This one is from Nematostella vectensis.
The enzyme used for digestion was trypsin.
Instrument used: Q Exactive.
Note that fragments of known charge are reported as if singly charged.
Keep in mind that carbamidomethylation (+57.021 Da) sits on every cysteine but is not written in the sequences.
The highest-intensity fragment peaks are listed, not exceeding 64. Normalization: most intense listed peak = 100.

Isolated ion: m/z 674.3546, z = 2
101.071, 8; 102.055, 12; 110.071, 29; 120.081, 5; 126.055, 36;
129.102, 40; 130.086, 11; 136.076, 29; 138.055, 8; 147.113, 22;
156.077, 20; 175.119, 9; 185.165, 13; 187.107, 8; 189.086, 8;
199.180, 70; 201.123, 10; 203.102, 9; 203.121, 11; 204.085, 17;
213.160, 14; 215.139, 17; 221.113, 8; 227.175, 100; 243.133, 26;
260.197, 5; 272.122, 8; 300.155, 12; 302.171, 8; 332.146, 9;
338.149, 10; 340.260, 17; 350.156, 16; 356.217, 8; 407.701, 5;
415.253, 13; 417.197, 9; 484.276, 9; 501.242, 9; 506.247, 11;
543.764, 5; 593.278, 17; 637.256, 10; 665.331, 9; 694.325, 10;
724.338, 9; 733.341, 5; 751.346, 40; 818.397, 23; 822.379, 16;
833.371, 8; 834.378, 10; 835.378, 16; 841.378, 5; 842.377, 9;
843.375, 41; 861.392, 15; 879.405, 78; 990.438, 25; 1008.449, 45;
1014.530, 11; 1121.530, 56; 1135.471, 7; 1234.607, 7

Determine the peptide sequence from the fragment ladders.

The 2+ precursor ion, m/z 674.3546, has neutral mass 1346.695 Da.

y ladder as read from the C-terminus, with water plus a proton (19.018) as the base:
y1 156.077: +137.059 = H
y3 350.156: +194.079 = possibly G + H
y ion 506.247: +156.091 = possibly R, or G + V
y ion 593.278: +87.031 = S
y ion 694.325: +101.047 = T
y ion 751.346: +57.021 = G
y ion 822.379: +71.033 = A
y ion 879.405: +57.026 = G
y ion 1008.449: +129.044 = E
y ion 1121.530: +113.081 = L/I
y ion 1234.607: +113.077 = L/I
Final y -> MH+: 113.09 = L/I

The b ions, taken from the N-terminus, build up from a proton (1.007):
b2 227.175: +226.168 = maybe L/I + L/I
b3 340.260: +113.085 = L/I

Putting the steps together: LLLEGAGTS(156.091 Da)(194.079 Da)H. This is not a full sequence. L is written for L/I.

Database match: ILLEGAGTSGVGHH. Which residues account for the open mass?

Gap 156.091 -> GV (156.090)
Gap 194.079 -> GH (194.080)
Whole peptide: calculated 1346.694 Da, measured 1346.695.

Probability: 99%
Identified fragments: {"102.055": "imm(E)", "110.071": "imm(H)", "156.077": "y1", "189.086": "internal TS", "199.180": "a2", "215.139": "internal LE-CO", "227.175": "b2", "243.133": "internal LE", "300.155": "internal LEG", "332.146": "y3-H2O", "340.260": "b3", "350.156": "y3", "356.217": "internal LLE", "506.247": "y5", "593.278": "y6", "694.325": "y7", "733.341": "y8-H2O", "751.346": "y8", "822.379": "y9", "861.392": "y10-H2O", "879.405": "y10", "990.438": "y11-H2O", "1008.449": "y11", "1121.530": "y12", "1234.607": "y13"}